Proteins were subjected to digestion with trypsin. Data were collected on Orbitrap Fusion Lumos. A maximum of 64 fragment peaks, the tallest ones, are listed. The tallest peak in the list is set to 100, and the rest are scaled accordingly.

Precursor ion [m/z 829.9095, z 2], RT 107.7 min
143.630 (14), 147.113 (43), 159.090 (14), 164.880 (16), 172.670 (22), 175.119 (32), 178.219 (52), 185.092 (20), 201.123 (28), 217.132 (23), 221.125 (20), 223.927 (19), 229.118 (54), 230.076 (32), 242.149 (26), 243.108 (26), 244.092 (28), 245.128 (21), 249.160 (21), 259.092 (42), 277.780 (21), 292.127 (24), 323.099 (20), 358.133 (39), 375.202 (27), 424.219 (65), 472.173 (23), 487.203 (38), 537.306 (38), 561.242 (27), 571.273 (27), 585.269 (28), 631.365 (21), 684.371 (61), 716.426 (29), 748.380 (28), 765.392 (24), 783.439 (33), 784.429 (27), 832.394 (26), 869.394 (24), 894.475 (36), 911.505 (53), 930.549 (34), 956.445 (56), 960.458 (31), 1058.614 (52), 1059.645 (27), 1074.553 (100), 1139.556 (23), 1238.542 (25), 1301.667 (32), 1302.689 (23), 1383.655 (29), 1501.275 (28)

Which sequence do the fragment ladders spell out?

From precursor m/z 829.9095 and charge 2+, the neutral mass comes to 1657.804 Da.

Starting from water plus a proton (19.018), the y series reads from the C-terminus:
y1 147.113: +128.095 = K
y3 424.219: +277.106 = a gap that may be N + Y (this step gives no order)
y4 537.306: +113.087 = L/I
y5 684.371: +147.065 = F
y6 783.439: +99.068 = V
y7 911.505: +128.066 = Q
y8 1074.553: +163.048 = Y
y10 1301.667: +227.114 = a gap that may be L/I + N, or Q + V (this step gives no order)
MH+ exceeds the last y ion by 357.14, corresponding to an unread stretch

Stepping through the b ions from the N-terminus, beginning from a proton (1.007):
b2 230.076: +229.069 = a gap that may be D + N (this step gives no order)
b3 358.133: +128.057 = Q
b4 472.173: +114.040 = N
b5 585.269: +113.096 = L/I

Combined: [gap 229.069]QNLYQVFL[gap 277.106]K. These steps give only the mass of each gap. Each L may be isoleucine.

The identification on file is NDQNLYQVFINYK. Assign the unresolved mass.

229.069: ND, 229.070 by calculation
277.106: NY, 277.106 by calculation
Whole peptide: calculated 1657.810 Da, measured 1657.804.

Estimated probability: 99%
Peaks accounted for:
147.113: y1
230.076: b2
358.133: b3
375.202: internal QVF
424.219: y3
472.173: b4
537.306: y4
585.269: b5
684.371: y5
783.439: y6
894.475: y7-NH3
911.505: y7
1074.553: y8
1301.667: y10